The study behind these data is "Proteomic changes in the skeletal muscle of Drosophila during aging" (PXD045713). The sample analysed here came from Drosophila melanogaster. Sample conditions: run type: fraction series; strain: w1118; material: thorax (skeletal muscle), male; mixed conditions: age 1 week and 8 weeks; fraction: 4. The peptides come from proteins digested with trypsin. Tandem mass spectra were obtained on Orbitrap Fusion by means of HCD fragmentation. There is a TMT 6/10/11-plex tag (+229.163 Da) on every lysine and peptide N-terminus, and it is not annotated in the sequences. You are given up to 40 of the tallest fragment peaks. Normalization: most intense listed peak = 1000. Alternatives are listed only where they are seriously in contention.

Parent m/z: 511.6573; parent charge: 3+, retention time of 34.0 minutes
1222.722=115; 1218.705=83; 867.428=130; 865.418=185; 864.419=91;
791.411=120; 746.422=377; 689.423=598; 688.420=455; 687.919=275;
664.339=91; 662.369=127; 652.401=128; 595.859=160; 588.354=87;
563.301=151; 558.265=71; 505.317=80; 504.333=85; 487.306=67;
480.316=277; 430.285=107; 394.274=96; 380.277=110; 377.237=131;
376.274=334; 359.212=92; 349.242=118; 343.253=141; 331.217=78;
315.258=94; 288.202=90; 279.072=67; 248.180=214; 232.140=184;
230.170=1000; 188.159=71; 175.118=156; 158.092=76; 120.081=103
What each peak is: 376.274 (y1 +K); 505.317 (y2 +E); 746.422 (y5 +PGS); 595.859 (y7++ +SK); 343.253 (b1 +I); 430.285 (b2 +S); 394.274 (b3++ +K); 487.306 (y2-H2O); 315.258 (a1); 230.170 (cleaved tag)
First choice: ISKPGSEK
Estimated confidence: very strong
Monoisotopic mass: 1531.9542 Da
Mass error: -2.7 ppm
Matched intensity: 35%
Source protein: Ubiquitin carboxyl-terminal hydrolase 47 (Usp47, Q24574)
Neutral mass: 1531.950 Da